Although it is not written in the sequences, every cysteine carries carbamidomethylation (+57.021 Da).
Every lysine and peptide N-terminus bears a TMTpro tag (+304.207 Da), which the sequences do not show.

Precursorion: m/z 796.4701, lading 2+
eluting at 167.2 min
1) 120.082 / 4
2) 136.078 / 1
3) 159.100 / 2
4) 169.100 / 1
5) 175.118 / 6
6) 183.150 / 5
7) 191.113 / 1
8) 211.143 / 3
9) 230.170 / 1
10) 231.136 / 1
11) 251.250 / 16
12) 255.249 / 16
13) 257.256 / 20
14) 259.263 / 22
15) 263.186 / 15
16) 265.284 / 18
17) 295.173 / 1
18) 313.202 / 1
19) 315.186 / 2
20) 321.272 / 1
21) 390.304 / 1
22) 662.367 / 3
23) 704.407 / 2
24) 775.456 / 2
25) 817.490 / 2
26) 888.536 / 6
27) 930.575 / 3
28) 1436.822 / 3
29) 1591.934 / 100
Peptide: LEDILPLAFTR - 0.90
Mods: only the fixed ones; Explained intensity: 50%; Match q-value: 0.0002; Source protein: Heterochromatin protein 1-binding protein 3 (Hp1bp3, G3I486); Taxon: Cricetulus griseus; Neutral mass: 1590.926 Da
Matched peaks:
immonium F: 120.082
y1: 175.118
y5-H2O++: 295.173
a1: 390.304
b3: 662.367
y6: 704.407
b4: 775.456
y7: 817.490
b5: 888.536
y8: 930.575
p: 1591.934

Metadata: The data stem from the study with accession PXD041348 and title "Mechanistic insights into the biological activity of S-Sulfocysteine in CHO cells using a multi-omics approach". In terms of species, the sample is from Cricetulus griseus. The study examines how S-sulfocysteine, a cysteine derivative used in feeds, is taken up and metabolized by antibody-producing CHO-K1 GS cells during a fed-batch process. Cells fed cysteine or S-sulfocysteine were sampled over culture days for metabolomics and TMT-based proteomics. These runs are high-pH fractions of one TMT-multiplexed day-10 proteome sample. Experimental condition: run type: fraction series; strain: CHO-K1 GS; material: cells; extract: tryptic peptides, high pH reversed-phase fraction; fraction: fraction 4. The sample was digested using trypsin. Instrument: timsTOF Pro.